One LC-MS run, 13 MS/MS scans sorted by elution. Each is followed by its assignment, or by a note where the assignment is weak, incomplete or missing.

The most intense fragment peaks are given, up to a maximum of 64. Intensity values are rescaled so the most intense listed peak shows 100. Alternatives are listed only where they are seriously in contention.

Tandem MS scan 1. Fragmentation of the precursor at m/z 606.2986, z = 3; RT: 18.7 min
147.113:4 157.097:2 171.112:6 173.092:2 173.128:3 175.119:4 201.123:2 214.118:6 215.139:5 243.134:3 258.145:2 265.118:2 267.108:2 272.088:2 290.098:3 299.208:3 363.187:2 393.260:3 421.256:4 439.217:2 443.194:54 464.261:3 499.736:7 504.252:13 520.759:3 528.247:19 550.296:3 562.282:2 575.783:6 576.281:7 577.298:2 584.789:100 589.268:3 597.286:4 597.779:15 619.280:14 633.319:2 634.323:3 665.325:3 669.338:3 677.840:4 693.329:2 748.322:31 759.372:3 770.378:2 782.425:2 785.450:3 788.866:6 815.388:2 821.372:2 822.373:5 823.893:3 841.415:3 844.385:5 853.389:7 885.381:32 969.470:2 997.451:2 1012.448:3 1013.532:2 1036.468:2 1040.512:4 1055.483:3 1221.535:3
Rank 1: AVEYSNLAQAHATENAK
Probability correct: 0.90
Also possible: none found
Explained peaks: 171.11 (b2) | 677.84 (y13 2+) | 1040.51 (y10) | 147.11 (y1) | 759.37 (y14 2+) | 634.32 (y12 2+) | 841.42 (y8) | 823.89 (y15 2+) | 520.76 (y10 2+) | 562.28 (y5) | 633.32 (y6) | 577.30 (y11 2+) | 201.12 (y2-NH3) | 969.47 (y9) | 770.38 (y7)

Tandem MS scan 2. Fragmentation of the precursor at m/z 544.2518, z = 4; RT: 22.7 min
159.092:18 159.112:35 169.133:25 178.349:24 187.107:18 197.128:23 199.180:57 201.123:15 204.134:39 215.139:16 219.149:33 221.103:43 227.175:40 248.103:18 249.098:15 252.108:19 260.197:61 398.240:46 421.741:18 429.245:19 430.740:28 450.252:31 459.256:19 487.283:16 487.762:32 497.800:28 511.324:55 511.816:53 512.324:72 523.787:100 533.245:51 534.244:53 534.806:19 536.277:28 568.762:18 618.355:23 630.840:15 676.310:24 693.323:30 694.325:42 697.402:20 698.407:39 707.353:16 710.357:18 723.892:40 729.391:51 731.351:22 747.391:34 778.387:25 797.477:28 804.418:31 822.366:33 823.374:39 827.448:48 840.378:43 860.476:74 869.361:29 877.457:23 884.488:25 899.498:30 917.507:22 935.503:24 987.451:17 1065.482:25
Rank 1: NHPGQIGNGYAPVLDC[Carbamidomethyl]HTSH
Probability correct: 0.85
Also possible: none found
Explained peaks: 534.24 (b5) | 533.25 (y9 2+) | 869.36 (y7) | 1065.48 (y9) | 252.11 (b2) | 568.76 (y10 2+)

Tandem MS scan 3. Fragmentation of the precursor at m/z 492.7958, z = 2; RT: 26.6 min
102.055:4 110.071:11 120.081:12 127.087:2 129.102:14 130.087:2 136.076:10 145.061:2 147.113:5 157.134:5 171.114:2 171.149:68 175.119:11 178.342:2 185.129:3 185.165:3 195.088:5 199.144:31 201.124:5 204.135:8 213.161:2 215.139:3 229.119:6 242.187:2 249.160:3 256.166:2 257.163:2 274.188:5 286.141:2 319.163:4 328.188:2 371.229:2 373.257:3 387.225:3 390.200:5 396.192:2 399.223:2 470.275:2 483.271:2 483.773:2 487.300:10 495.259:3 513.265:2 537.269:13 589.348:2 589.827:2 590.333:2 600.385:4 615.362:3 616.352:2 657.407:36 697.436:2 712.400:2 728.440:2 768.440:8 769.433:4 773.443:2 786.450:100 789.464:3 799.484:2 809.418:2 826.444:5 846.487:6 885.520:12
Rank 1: VVEGLNVVR
Probability correct: 0.99
Also possible: none found
Explained peaks: 786.45 (y7) | 171.15 (a2) | 657.41 (y6) | 199.14 (b2) | 885.52 (y8) | 175.12 (y1) | 487.30 (y4) | 768.44 (y7-H2O) | 229.12 (VE internal) | 274.19 (y2) | 201.12 (VE-CO internal) | 102.06 (immonium E) | 600.39 (y5) | 373.26 (y3) | 328.19 (b3) | 399.22 (VEGL internal) | 257.16 (y2-NH3) | 171.11 (GL internal) | 286.14 (VEG internal) | 470.28 (y4-NH3)

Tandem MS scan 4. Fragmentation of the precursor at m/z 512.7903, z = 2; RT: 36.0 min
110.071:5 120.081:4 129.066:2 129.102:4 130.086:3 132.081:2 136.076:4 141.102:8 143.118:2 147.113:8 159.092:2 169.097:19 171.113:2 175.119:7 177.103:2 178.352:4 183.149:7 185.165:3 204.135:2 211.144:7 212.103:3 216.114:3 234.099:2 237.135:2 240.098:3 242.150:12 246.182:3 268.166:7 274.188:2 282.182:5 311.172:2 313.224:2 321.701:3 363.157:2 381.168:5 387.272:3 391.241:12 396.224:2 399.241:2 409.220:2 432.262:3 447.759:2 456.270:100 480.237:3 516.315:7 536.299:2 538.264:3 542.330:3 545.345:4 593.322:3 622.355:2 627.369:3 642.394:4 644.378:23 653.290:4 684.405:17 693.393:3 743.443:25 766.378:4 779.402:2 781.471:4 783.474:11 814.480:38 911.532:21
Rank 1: GWHVIWVK
Probability correct: 0.90
Also possible: none found
Explained peaks: 391.24 (y6 2+) | 147.11 (y1) | 381.17 (b3) | 110.07 (immonium H) | 545.35 (y4) | 781.47 (y6) | 129.10 (y1-H2O) | 480.24 (b4) | 432.26 (y3) | 216.11 (a2) | 246.18 (y2) | 130.09 (y1-NH3) | 593.32 (b5) | 159.09 (immonium W) | 779.40 (b6) | 363.16 (b3-H2O)

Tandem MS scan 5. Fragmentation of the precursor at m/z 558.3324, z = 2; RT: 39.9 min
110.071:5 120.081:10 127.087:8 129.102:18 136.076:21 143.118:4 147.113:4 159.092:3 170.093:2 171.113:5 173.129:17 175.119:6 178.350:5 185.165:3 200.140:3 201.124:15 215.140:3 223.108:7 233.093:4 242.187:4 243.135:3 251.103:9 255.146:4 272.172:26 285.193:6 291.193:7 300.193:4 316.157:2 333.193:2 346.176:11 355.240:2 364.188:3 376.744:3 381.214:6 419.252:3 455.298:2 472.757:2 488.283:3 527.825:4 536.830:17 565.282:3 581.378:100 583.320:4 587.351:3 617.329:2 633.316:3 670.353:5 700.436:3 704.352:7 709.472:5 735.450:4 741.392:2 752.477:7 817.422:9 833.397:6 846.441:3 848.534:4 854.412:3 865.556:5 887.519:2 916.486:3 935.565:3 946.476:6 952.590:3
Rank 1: YSLK[Carbamyl]PLVPR
Probability correct: 0.90
Also possible: none found
Explained peaks: 581.38 (y5) | 272.17 (y2) | 136.08 (immonium Y) | 173.13 (SL-CO internal) | 201.12 (SL internal) | 346.18 (b3-H2O) | 251.10 (b2) | 223.11 (a2) | 291.19 (y5 2+) | 752.48 (y6) | 175.12 (y1) | 285.19 (LK[Carbamyl] internal) | 865.56 (y7) | 735.45 (y6-NH3) | 233.09 (b2-H2O) | 848.53 (y7-NH3) | 255.15 (y2-NH3) | 376.74 (y6 2+) | 952.59 (y8) | 935.57 (y8-NH3) | 364.19 (b3)

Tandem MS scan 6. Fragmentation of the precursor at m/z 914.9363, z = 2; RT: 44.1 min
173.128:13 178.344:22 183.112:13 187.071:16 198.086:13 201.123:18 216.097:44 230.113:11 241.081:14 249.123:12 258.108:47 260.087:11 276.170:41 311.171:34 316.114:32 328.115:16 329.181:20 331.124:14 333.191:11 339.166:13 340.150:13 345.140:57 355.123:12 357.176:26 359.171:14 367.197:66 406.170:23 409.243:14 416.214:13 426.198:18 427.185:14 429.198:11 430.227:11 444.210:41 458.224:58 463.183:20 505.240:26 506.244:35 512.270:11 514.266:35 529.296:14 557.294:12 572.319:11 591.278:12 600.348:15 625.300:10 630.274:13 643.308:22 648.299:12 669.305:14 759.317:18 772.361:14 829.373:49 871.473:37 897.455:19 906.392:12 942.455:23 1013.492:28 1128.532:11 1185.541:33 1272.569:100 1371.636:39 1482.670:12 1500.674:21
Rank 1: ISQEVSGDALGEEFKGY
Probability correct: 0.50
Also possible: LSQEVSGDALGEEFKGY 0.50
Explained peaks, assuming the first: 1272.57 (y12) | 367.20 (y3) | 458.22 (b4) | 345.14 (SQE internal) | 829.37 (y7) | 258.11 (QE internal) | 216.10 (SQ internal) | 444.21 (SQEV internal) | 276.17 (FK internal) | 1371.64 (y13) | 514.27 (y4) | 311.17 (b3-H2O) | 1185.54 (y11) | 316.11 (GEE internal) | 1013.49 (y9) | 357.18 (QEV internal) | 942.46 (y8) | 643.31 (y5) | 1500.67 (y14) | 329.18 (b3) | 463.18 (GEEF internal) | 201.12 (b2) | 187.07 (DA internal) | 331.12 (SGDA internal) | 529.30 (a5) | 198.09 (SQ-H2O internal) | 173.13 (a2) | 183.11 (b2-H2O) | 339.17 (QEV-H2O internal) | 1482.67 (y14-H2O) | 557.29 (b5) | 230.11 (QE-CO internal) | 429.20 (LGEE internal) | 430.23 (a4) | 333.19 (FKG internal) | 260.09 (SGD internal) | 625.30 (y5-H2O)

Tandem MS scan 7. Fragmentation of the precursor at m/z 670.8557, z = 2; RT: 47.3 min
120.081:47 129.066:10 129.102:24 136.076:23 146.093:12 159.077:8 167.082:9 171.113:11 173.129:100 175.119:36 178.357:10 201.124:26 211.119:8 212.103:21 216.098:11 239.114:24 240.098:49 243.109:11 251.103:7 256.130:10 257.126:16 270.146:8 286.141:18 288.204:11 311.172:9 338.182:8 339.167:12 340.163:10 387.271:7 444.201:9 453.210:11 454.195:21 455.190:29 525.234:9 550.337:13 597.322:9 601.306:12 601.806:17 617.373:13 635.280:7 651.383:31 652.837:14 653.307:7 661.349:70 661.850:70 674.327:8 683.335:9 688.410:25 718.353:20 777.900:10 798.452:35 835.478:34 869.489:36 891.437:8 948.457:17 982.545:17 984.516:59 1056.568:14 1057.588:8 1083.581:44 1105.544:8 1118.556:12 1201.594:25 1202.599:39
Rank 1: QQVDAFTYVLR isolated at M+1
Probability correct: 0.99
Also possible: none found
Explained peaks: 661.85 (parent-H2O 2+ isotope) | 661.35 (parent-H2O 2+) | 984.52 (y8) | 240.10 (b2-NH3) | 120.08 (immonium F) | 1083.58 (y9) | 175.12 (y1) | 869.49 (y7) | 798.45 (y6) | 651.38 (y5) | 239.11 (b2-H2O) | 136.08 (immonium Y) | 454.20 (b4-NH3) | 286.14 (VDA internal) | 257.13 (b2) | 550.34 (y4) | 339.17 (b3-NH3) | 453.21 (b4-H2O) | 288.20 (y2) | 525.23 (b5-NH3) | 597.32 (y10-H2O 2+) | 338.18 (b3-H2O) | 387.27 (y3)

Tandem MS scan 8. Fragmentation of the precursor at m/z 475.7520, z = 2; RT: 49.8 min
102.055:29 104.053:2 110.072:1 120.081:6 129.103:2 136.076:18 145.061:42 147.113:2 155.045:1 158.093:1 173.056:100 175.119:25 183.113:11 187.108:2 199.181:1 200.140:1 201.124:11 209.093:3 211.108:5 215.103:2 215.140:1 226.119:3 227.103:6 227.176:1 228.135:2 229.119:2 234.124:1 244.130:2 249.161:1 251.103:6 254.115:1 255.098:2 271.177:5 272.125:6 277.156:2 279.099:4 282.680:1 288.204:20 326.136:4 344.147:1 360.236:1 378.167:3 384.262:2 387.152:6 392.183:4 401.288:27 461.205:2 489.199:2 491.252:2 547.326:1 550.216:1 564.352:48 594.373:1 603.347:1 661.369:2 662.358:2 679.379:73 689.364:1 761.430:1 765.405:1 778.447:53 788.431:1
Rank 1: [Carbamyl]-EVDYLLR
Probability correct: 0.45
Also possible: [Carbamyl]-EVDYLIR 0.45
Explained peaks, assuming the first: 173.06 (b1) | 679.38 (y5) | 778.45 (y6) | 564.35 (y4) | 145.06 (a1) | 102.06 (immonium E) | 401.29 (y3) | 175.12 (y1) | 288.20 (y2) | 136.08 (immonium Y) | 272.13 (b2) | 387.15 (b3) | 251.10 (DY-CO internal) | 271.18 (y2-NH3) | 279.10 (DY internal) | 392.18 (DYL internal) | 378.17 (VDY internal) | 384.26 (y3-NH3) | 661.37 (y5-H2O) | 215.10 (VD internal) | 662.36 (y5-NH3) | 244.13 (a2) | 187.11 (VD-CO internal) | 277.16 (YL internal) | 491.25 (VDYL internal) | 158.09 (y1-NH3) | 249.16 (YL-CO internal) | 282.68 (y4 2+) | 254.12 (b2-H2O) | 550.22 (b4) | 547.33 (y4-NH3) | 199.18 (LL-CO internal) | 227.18 (LL internal)

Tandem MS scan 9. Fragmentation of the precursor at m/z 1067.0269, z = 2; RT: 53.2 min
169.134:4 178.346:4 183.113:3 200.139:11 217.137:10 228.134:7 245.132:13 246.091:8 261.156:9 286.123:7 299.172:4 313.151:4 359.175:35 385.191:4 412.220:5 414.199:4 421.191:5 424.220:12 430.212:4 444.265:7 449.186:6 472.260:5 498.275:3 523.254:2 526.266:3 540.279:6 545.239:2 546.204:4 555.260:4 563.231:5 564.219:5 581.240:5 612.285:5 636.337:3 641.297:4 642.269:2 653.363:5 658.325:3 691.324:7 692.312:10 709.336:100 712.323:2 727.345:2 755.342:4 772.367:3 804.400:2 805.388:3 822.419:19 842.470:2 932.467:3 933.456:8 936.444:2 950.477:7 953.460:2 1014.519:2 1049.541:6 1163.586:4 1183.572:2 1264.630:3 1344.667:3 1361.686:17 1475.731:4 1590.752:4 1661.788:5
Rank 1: LMNIADNPTNVQLPGMYNK
Probability correct: 0.99
Also possible: none found
Explained peaks: 709.34 (y6) | 359.18 (b3) | 822.42 (y7) | 1361.69 (y12) | 245.13 (b2) | 424.22 (y3) | 200.14 (NI-CO internal) | 692.31 (y6-NH3) | 217.14 (a2) | 261.16 (y2) | 246.09 (MN internal) | 933.46 (y8-NH3) | 228.13 (NI internal) | 444.27 (a4) | 950.48 (y8) | 286.12 (PGM internal) | 1049.54 (y9) | 449.19 (PGMY internal) | 540.28 (PTNVQ internal) | 563.23 (PGMYN internal) | 612.29 (y5) | 653.36 (PTNVQL internal) | 472.26 (b4) | 1661.79 (y15) | 412.22 (PTNV internal) | 313.15 (NPT internal) | 1475.73 (y13) | 755.34 (b7-NH3) | 299.17 (NIA internal) | 1163.59 (y10) | 414.20 (NIAD internal) | 430.21 (MNIA internal) | 555.26 (y4) | 1590.75 (y14) | 641.30 (b6-NH3) | 526.27 (b5-NH3) | 772.37 (b7) | 658.33 (b6) | 1264.63 (y11) | 1344.67 (y12-NH3) | 805.39 (y7-NH3) | 1183.57 (b11) | 936.44 (y17-NH3 2+)

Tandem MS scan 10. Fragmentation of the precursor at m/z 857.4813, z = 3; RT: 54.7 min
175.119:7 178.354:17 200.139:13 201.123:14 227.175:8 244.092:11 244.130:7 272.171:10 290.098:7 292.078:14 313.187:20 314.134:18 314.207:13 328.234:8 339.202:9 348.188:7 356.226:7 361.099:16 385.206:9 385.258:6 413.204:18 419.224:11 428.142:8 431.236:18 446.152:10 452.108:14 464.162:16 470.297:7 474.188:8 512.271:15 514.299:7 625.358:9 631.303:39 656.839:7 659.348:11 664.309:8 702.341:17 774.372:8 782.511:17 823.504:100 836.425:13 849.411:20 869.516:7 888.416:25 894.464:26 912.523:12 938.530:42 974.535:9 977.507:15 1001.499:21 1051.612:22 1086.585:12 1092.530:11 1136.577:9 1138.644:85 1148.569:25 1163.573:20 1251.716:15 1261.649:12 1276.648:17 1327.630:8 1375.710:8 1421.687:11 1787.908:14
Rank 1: AKGVSLLLPTDVVIADKFAPDANSK isolated at M+1
Probability correct: 0.99
Also possible: none found
Explained peaks: 631.30 (y6) | 894.46 (y17 2+) | 1163.57 (y11) | 849.41 (y8) | 314.13 (PTD internal) | 413.20 (PTDV internal) | 702.34 (y7) | 1276.65 (y12) | 782.51 (b8) | 512.27 (PTDVV internal) | 977.51 (y9) | 1787.91 (y17) | 200.14 (b2) | 314.21 (SLL internal) | 419.22 (y4) | 1092.53 (y10) | 625.36 (PTDVVI internal) | 339.20 (b4-NH3) | 328.23 (a4) | 1375.71 (y13) | 244.13 (GVS internal) | 356.23 (b4) | 348.19 (y3)

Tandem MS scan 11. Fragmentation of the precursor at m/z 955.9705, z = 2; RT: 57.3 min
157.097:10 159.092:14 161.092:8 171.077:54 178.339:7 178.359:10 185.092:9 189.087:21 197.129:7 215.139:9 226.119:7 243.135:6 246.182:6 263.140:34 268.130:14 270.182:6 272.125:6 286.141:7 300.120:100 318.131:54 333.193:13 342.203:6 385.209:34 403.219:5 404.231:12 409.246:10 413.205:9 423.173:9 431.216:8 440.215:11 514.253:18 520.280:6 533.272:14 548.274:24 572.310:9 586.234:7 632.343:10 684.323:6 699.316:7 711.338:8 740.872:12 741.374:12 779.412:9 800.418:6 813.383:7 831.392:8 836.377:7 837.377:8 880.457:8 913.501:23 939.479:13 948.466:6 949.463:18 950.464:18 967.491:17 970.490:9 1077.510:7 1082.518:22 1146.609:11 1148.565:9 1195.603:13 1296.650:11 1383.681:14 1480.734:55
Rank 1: STELPSTLDSTFVEAWK
Probability correct: 0.99
Also possible: none found
Explained peaks: 300.12 (b3-H2O) | 1480.73 (y13) | 171.08 (b2-H2O) | 318.13 (b3) | 1082.52 (y9) | 189.09 (b2) | 514.25 (PSTLD internal) | 950.46 (y8-NH3) | 967.49 (y8) | 268.13 (PST-H2O internal) | 1383.68 (y12) | 533.27 (y4) | 159.09 (immonium W) | 333.19 (y2) | 1195.60 (y10) | 404.23 (y3) | 741.37 (y13 2+ isotope) | 740.87 (y13 2+) | 1296.65 (y11) | 632.34 (y5) | 157.10 (PS-CO internal) | 779.41 (y6) | 185.09 (PS internal) | 413.21 (b4-H2O) | 215.14 (TL internal) | 161.09 (a2) | 431.22 (b4) | 880.46 (y7) | 286.14 (PST internal) | 197.13 (TL-H2O internal) | 243.14 (EL internal) | 403.22 (a4)

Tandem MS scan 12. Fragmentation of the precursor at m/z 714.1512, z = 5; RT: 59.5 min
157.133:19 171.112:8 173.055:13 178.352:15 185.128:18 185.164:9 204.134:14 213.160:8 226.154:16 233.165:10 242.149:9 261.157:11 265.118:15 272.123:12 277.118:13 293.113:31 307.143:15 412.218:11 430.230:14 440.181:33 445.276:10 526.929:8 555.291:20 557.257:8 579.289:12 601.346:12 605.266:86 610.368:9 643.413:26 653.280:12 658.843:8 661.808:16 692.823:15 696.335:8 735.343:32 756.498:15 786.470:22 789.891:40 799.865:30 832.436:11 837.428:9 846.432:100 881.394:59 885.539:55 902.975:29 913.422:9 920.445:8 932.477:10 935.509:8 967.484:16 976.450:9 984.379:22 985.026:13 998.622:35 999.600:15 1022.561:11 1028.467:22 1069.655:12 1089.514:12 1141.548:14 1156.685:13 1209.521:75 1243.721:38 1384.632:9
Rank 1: GLDGHVMEHLKVFDIIYEFIPKSEDSC[Carbamidomethyl]VC[Carbamidomethyl]K isolated at M+1
Probability correct: 0.90
Also possible: none found
Explained peaks: 846.43 (b15 2+) | 605.27 (y10 2+) | 1209.52 (y10) | 881.39 (y14 2+) | 789.89 (b14 2+) | 440.18 (YEF internal) | 735.34 (y12 2+) | 293.11 (YE internal) | 799.87 (y13 2+) | 902.98 (b16 2+) | 984.38 (y8) | 661.81 (y11 2+) | 226.15 (PK internal) | 307.14 (y2) | 265.12 (YE-CO internal) | 173.06 (DG internal) | 277.12 (EF internal) | 653.28 (y5) | 579.29 (b6) | 1089.51 (b10) | 837.43 (b15-H2O 2+) | 557.26 (PKSED internal) | 658.84 (b12 2+) | 171.11 (b2) | 526.93 (b14 3+)

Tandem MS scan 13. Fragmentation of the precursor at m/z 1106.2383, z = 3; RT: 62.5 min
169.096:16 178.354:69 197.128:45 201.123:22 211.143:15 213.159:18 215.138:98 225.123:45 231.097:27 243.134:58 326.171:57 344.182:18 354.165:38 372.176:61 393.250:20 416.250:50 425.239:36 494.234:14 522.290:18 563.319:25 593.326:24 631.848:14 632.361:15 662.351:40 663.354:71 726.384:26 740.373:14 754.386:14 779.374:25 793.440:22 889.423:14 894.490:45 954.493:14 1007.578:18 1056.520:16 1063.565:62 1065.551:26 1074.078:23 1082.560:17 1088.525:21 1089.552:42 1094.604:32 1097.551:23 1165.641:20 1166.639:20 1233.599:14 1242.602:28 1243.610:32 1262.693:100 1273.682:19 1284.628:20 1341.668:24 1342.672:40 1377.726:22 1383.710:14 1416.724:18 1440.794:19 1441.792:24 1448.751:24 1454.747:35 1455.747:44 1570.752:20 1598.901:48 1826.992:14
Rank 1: ELEISDQSLLFHQLDVADPASITSLAEFVK isolated at M+1
Probability correct: 0.75
Also possible: ELEISDQ[Deamidated]SLLFHQLDVADPASITSLAEFVK 0.05; ELEISDQSLLFHQ[Deamidated]LDVADPASITSLAEFVK 0.05
Explained peaks, assuming the first: 1262.69 (y12) | 215.14 (a2) | 372.18 (b3) | 243.13 (b2) | 894.49 (y8) | 197.13 (y3 2+) | 225.12 (b2-H2O) | 354.17 (b3-H2O) | 1094.60 (y10) | 1448.75 (y14) | 593.33 (y5) | 793.44 (y7) | 1377.73 (y13) | 1166.64 (y11 isotope) | 1165.64 (y11) | 393.25 (y3) | 522.29 (y4) | 344.18 (a3) | 1007.58 (y9) | 494.23 (HQLD internal) | 631.85 (y12 2+)

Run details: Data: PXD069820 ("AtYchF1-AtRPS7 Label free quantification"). Material from Arabidopsis thaliana was analysed. Recorded for this sample: material: whole seedlings; time: 11 days old. The sample was digested using trypsin. Acquired on Orbitrap Fusion Lumos with HCD.